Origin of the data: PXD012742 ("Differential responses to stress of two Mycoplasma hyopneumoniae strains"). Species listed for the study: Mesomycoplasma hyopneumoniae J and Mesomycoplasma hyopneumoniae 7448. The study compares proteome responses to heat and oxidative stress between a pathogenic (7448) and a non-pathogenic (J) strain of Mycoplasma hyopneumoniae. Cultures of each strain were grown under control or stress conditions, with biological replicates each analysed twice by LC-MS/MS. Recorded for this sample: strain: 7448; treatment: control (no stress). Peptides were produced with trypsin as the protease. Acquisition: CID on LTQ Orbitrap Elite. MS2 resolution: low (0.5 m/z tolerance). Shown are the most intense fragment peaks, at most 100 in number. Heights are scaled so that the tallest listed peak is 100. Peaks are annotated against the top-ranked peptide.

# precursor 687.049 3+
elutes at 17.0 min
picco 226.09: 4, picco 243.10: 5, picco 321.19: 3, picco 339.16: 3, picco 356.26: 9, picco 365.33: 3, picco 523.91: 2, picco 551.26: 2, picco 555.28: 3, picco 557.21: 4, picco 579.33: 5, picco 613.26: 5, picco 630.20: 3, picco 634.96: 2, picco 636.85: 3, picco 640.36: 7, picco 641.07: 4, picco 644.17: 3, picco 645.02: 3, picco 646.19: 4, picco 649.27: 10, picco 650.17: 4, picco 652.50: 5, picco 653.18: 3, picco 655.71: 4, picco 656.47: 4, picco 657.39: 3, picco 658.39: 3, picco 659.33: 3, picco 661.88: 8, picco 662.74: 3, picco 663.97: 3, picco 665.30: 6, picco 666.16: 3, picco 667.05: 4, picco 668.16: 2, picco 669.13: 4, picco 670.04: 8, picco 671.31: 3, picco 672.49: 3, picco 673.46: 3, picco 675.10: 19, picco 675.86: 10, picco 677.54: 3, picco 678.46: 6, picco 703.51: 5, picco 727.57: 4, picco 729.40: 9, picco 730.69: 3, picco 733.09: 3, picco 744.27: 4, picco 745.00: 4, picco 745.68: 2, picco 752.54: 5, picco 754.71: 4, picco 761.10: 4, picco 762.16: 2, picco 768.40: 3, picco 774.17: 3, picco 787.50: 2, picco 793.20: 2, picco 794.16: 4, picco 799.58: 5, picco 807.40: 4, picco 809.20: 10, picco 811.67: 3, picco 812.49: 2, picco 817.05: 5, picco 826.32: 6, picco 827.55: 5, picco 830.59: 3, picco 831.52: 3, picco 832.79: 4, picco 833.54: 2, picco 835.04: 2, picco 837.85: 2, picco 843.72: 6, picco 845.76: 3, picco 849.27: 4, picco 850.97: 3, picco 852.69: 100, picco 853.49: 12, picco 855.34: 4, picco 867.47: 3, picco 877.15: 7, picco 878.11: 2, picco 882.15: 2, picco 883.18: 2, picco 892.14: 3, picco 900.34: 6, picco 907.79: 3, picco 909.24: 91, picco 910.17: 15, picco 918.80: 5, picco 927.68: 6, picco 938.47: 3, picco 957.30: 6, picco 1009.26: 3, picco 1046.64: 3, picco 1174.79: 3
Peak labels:
| m/z | ion |
|---|---|
| 243.10 | b2 |
| 356.26 | b3 |
| 649.27 | y17^3 |
| 703.51 | y6 |
| 729.40 | b13^2 |
| 809.20 | y14^2 |
| 831.52 | y7 |
| 852.69 | y15^2 |
| 909.24 | y16^2 |
| 1046.64 | y9 |
| 1174.79 | y10 |
Best candidate: NKISEISIQSQKTENLVK
Match confidence: very strong
Next best: nothing close
PTMs: none | Protein match: Large ribosomal subunit protein uL4 (rplD, Q4AAE1) | Position in protein: 2-19 | Precursor neutral mass: 2058.125 Da | Order taken from the database: E5-I8, S10-Q11, E14-K18